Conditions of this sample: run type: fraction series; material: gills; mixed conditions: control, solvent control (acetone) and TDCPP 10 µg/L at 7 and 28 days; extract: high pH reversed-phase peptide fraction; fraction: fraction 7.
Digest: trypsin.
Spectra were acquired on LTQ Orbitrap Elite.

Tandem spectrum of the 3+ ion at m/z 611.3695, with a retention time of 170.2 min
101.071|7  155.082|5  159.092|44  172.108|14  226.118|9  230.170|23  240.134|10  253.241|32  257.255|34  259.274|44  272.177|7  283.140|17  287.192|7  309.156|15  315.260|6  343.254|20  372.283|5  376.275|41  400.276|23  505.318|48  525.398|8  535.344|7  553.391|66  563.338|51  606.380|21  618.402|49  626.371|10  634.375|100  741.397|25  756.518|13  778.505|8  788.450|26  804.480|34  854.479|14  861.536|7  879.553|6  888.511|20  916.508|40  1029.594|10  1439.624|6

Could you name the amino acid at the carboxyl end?
Lysine (K)

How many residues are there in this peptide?
12 amino acid residues.

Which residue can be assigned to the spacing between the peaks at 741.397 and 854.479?
That is a gap of 113.082, so it matches leucine or isoleucine (L/I) (residue mass 113.084).

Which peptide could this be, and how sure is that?
(tmt)-IPLPQTVIDSYK(tmt) [0.99]

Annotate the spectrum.
b3 = 553.39 | y1 = 376.28 | y4 = 741.40 | cleaved tag = 230.17 | b1 = 343.25 | y5 = 854.48 | y3 = 626.37 | b5 = 778.51 | a3 = 525.40 | imm Q = 101.07 | b6-H2O = 861.54 | a1 = 315.26 | b6 = 879.55